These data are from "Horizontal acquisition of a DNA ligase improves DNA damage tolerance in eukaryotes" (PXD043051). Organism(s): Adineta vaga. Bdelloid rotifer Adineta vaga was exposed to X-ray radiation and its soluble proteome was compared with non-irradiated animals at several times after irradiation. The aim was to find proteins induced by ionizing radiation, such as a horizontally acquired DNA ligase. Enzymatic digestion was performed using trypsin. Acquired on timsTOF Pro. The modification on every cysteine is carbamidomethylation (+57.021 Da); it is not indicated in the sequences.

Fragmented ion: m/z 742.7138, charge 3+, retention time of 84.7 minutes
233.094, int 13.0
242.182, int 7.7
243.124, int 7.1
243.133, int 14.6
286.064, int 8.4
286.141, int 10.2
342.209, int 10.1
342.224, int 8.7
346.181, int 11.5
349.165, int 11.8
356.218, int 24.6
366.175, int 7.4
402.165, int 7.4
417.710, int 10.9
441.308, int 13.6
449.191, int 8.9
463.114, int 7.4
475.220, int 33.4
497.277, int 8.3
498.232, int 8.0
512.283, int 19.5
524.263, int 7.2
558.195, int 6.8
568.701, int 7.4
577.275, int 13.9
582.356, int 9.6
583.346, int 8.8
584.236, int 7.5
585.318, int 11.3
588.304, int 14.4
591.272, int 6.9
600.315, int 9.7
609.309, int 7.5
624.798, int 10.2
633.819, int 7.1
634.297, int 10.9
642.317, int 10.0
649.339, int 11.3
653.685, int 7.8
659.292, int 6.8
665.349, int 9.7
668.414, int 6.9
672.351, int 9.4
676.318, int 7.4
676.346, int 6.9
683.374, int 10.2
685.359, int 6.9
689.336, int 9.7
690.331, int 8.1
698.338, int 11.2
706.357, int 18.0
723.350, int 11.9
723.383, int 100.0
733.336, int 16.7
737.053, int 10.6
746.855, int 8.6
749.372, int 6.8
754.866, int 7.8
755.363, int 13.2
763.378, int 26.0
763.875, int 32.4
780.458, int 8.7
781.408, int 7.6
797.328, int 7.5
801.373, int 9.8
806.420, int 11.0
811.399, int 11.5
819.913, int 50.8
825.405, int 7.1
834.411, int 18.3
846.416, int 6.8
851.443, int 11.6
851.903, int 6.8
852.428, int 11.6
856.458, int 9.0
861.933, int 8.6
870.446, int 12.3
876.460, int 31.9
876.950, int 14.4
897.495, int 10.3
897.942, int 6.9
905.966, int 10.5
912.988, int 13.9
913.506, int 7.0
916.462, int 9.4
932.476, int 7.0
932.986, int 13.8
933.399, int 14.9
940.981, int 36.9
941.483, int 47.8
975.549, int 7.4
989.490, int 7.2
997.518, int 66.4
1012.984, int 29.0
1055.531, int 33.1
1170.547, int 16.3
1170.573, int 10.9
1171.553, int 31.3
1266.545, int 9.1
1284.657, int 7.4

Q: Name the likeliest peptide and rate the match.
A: TMLELLNQLDGFQPNHDIK [99%]

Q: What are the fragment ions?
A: b(2) (233.094), internal-LE (243.133), internal-LDG (286.141), b(3) (346.181), internal-PNH (349.165), internal-LEL (356.218), internal-HDI (366.175), y(7)-17^2+ (417.710), b(4) (475.220), y(4) (512.283), y(10)-17^2+ (577.275), b(5) (588.304), y(5)-17 (609.309), y(11)-17^2+ (633.819), y(11)^2+ (642.317), y(17)^3+ (665.349), b(6)-18 (683.374), y(12)^2+ (706.357), y(6) (723.383), y(13)-17^2+ (754.866), y(13)-17^2+ iso1 (755.363), y(13)^2+ (763.378), y(13)^2+ iso1 (763.875), y(14)-17^2+ (811.399), y(14)^2+ (819.913), y(7)-17 (834.411), y(7) (851.443), y(15)^2+ (876.460), y(16)-17^2+ (932.476), y(16)-17^2+ iso1 (932.986), y(16)^2+ (940.981), y(16)^2+ iso1 (941.483), y(17)^2+ (997.518), y(9) (1055.531), y(10) (1170.547)